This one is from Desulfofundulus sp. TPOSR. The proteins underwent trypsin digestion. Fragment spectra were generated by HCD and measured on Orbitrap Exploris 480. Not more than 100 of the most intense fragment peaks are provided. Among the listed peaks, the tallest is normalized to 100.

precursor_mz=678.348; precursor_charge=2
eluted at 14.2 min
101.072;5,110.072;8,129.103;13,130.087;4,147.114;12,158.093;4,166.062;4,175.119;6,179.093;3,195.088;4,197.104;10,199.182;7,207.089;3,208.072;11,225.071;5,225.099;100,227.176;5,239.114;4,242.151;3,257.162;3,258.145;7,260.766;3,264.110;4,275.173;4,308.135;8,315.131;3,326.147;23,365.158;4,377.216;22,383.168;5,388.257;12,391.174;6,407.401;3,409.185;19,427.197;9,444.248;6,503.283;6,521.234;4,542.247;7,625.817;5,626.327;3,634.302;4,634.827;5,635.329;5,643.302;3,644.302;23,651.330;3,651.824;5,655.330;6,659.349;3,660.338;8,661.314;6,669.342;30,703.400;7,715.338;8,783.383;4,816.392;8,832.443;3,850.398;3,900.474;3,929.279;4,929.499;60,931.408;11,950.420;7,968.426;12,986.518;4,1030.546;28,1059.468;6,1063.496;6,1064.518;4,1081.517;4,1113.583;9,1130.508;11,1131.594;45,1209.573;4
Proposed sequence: SHTTPESLDLQK - 0.99
PTMs: none
Bond coverage: 10 of 11
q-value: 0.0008
Protein: UDP-N-acetylmuramoyl-L-alanyl-D-glutamate--2,6-diaminopimelate ligase (murE, A0A1M6CC27)
Location: 149-160
Measured neutral mass: 1354.681 Da
Specificity: one end was not made by the enzyme
Interpreted peaks: imm Q 101.072, imm H 110.072, y1-H2O 129.103, y1-NH3 130.087, y1 147.114, a2 197.104, b2-H2O 207.089, b2 225.099, int. HT 239.114, int. LQ 242.151, y2-H2O 257.162, y2-NH3 258.145, y2 275.173, b3-H2O 308.135, b3 326.147, y3 388.257, b4-H2O 409.185, b4 427.197, y4 503.283, int. PESLD 542.247, y11^2 634.827, y11^2 iso1 635.329, int. PESLDL 655.330, precursor-H2O^2 669.342, y6 703.400, y7 832.443, y8 929.499, b9-H2O 950.420, b9 968.426, y9 1030.546, b10 1081.517, y10-H2O 1113.583, y10 1131.594, b11 1209.573